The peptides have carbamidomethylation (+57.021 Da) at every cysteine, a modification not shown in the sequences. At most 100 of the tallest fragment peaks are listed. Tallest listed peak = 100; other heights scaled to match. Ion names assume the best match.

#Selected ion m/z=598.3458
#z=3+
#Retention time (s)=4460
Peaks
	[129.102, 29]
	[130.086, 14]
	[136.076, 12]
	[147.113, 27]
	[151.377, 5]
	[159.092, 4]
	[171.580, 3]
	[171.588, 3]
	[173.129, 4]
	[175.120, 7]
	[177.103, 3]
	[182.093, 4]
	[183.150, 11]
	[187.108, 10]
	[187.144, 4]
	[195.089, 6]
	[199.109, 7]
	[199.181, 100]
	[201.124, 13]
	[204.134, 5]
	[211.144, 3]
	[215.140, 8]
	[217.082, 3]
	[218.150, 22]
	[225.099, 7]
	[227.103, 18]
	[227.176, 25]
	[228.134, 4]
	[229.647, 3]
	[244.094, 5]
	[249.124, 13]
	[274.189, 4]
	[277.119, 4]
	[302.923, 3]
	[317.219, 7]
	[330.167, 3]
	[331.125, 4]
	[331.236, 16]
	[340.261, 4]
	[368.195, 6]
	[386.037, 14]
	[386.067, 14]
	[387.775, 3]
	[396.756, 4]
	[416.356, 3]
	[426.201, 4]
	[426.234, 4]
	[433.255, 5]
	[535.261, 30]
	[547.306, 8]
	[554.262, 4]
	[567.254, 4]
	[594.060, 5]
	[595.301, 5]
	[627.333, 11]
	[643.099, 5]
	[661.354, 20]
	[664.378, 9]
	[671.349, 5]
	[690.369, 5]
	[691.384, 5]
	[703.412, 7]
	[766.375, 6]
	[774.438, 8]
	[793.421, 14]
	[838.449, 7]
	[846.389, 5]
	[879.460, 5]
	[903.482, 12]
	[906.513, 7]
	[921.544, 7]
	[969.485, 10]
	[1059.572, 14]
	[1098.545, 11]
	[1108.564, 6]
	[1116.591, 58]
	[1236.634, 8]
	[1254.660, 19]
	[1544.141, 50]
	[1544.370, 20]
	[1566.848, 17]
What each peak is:
129.10,y1-H2O
130.09,y1-NH3
147.11,y1
195.09,internal-HG
199.18,a2
201.12,y2-NH3
217.08,internal-SE
218.15,y2
225.10,internal-SH
227.18,b2
228.13,internal-IN
330.17,internal-SEI
331.13,internal-NSE
331.24,y3
340.26,b3
547.31,y5
627.33,y12++
661.35,y6
774.44,y7
903.48,y8
1059.57,y10
1116.59,y11
1236.63,y12-NH3
1566.85,y15
Likeliest peptide: IILLSHGGVEINSEIAK
Match confidence: 0.99
PTMs: none | Mass error: +3.4 ppm | Intensity explained: 49% | Bonds covered: 12 of 16 | Order not fixed by the main ion series: L4-S5, G8-V9, S13-E14

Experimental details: Sample conditions: organism: Treponema phagedenis; material: cell pellet. Digested with trypsin. The instrument used was Q Exactive.